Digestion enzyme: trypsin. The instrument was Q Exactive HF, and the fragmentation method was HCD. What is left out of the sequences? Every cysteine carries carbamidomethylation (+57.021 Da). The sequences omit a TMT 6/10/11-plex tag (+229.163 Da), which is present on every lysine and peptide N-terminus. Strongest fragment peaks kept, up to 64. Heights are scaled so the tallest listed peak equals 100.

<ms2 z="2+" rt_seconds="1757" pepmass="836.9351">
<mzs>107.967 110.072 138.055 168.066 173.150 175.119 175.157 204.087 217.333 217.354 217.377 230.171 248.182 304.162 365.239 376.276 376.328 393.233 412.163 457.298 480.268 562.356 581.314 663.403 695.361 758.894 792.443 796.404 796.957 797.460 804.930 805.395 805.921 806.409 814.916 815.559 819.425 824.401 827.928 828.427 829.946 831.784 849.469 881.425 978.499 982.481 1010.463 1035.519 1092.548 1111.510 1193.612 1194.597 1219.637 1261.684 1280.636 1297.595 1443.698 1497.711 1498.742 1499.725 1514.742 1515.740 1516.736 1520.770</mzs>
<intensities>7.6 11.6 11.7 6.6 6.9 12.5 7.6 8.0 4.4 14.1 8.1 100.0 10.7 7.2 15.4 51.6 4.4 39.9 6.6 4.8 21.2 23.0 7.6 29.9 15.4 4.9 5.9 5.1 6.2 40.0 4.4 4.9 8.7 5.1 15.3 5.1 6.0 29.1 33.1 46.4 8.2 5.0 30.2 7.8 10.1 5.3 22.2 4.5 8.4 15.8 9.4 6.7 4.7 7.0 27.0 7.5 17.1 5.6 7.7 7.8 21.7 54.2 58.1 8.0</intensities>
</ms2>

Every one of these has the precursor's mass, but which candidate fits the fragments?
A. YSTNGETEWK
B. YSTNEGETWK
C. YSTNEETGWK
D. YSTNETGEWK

The answer is B.

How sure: confident, 99%
Fragment ions: tag ion (230.171); a1 (365.239); y1 (376.276); b1 (393.233); b2 (480.268); y2 (562.356); b3 (581.314); y3 (663.403); b4 (695.361); y4 (792.443); a5 (796.404); b5 (824.401); p-H2O²⁺ (827.928); p-NH3²⁺ (828.427); y5 (849.469); b6 (881.425); y6 (978.499); b7 (1010.463); y7 (1092.548); b8 (1111.510); y8 (1193.612); y9 (1280.636); b9 (1297.595)